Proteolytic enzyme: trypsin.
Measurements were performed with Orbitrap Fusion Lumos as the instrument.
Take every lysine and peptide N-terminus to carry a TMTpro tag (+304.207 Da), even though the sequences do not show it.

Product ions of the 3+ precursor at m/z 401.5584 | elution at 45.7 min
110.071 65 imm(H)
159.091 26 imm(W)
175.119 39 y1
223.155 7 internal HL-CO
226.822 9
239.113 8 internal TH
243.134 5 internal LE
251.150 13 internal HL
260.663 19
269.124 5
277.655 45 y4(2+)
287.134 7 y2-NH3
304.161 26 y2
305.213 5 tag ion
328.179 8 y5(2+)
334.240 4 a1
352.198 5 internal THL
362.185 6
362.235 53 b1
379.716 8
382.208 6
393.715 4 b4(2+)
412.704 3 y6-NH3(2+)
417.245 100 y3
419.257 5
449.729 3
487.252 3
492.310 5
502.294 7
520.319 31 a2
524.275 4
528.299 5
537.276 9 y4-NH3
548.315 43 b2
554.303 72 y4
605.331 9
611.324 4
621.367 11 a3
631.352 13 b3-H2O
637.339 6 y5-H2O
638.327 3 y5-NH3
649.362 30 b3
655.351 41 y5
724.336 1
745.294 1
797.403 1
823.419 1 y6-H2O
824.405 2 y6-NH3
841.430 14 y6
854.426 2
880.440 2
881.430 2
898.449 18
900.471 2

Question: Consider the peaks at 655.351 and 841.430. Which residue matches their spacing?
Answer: Gap: 186.079 | Match: tryptophan (W) | Residue mass: 186.079

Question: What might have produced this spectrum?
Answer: GWTHLER
P(correct): 0.99

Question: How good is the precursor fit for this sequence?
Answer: The calculated m/z comes out at 401.5582, for an error of +0.4 ppm.

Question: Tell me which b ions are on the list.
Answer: b1, b2, b3 and b4.